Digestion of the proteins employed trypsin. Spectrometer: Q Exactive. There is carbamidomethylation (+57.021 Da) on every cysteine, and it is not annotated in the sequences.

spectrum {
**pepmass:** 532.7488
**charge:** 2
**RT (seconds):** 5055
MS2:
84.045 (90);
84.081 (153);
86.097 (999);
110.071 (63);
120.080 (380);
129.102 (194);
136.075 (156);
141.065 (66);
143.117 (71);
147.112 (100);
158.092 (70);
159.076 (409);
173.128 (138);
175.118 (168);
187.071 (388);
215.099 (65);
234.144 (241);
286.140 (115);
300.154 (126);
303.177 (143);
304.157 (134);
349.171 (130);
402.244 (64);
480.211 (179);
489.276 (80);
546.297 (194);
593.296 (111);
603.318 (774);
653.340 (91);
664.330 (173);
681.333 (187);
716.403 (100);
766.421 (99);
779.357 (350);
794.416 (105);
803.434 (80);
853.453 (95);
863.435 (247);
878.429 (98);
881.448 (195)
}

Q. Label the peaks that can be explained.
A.
- imm(K-NH3), 84.081
- imm(L/I), 86.097
- y1-H2O, 129.102
- y1, 147.112
- a2, 159.076
- b2, 187.071
- y2, 234.144
- b3, 286.140
- DAL internal, 300.154
- y3, 349.171
- y4, 480.211
- y5, 593.296
- y6, 664.330
- y7, 779.357
- y8, 878.429

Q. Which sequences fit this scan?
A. DAVDALMDSK
How sure: 99%
Also possible: none close

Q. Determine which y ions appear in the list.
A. y1, y2, y3, y4, y5, y6, y7 and y8.

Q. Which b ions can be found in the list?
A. b2 and b3.